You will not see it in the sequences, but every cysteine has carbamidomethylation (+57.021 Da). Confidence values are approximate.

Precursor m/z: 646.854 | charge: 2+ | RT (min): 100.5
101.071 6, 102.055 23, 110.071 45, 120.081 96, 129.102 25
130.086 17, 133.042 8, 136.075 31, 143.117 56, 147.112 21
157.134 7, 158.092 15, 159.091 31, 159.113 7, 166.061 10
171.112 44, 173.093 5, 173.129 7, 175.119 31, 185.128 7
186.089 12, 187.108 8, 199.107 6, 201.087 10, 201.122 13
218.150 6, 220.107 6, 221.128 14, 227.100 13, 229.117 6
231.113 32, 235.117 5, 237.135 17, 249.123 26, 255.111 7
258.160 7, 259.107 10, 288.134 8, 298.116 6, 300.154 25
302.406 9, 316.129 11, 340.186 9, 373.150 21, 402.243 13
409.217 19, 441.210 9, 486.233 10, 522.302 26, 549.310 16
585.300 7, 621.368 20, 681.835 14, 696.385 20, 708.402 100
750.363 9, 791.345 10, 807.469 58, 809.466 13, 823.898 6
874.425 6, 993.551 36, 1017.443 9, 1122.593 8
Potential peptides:
- GLEWVGFIR(cit)SK	more likely than not, 80%
Peaks accounted for:
147.112 y1 +K
708.402 y6
807.469 y7 +V
993.551 y8 +W
1122.593 y9 +E
171.112 b2 +GL
300.154 b3 +E
486.233 b4 +W
585.300 b5 +V
129.102 y1-18
130.086 y1-17
143.117 a2
288.134 int. EW-28
298.116 int. EW-18
316.129 int. EW
102.055 immonium E
120.081 immonium F
159.091 immonium W

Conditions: Organism of origin: Homo sapiens. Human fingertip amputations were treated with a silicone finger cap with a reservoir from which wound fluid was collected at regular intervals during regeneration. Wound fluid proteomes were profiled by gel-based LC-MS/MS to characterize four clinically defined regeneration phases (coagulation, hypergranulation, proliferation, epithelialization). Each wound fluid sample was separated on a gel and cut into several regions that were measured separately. The sample: material: wound fluid; clinical group: fingertip amputation wound; treatment: silicone finger cap. The proteins underwent trypsin digestion. Instrument: Q Exactive HF.